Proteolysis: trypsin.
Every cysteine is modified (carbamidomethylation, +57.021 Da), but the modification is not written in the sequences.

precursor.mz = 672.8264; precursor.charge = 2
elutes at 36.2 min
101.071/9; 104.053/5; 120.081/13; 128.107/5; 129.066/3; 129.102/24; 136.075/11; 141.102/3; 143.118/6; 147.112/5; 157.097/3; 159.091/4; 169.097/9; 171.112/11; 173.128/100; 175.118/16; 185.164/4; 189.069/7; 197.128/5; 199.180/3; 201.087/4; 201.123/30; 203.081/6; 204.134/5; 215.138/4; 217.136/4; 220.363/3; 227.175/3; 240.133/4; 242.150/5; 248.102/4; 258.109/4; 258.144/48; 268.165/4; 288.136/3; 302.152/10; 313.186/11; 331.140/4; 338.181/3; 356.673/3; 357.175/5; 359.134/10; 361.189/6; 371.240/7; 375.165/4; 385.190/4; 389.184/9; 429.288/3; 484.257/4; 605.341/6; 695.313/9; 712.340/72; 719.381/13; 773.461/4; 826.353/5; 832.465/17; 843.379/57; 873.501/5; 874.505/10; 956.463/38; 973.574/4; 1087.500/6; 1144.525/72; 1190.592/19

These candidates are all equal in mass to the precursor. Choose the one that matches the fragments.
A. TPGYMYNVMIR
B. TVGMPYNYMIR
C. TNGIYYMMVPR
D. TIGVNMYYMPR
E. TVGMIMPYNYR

Answer: E (TVGMIMPYNYR).

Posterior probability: 0.99
Explained peaks: imm. M = 104.053 | VG-CO internal = 129.102 | imm. Y = 136.075 | VG internal = 157.097 | a2 = 173.128 | y1 = 175.118 | GM internal = 189.069 | b2 = 201.123 | b3-H2O = 240.133 | b3 = 258.144 | VGM internal = 288.136 | GMI internal = 302.152 | y2 = 338.181 | y5++ = 356.673 | a4 = 361.189 | PYN internal = 375.165 | b4 = 389.184 | b5-H2O = 484.257 | y5-NH3 = 695.313 | y5 = 712.340 | y6-NH3 = 826.353 | y6 = 843.379 | y7 = 956.463 | y8 = 1087.500 | y9 = 1144.525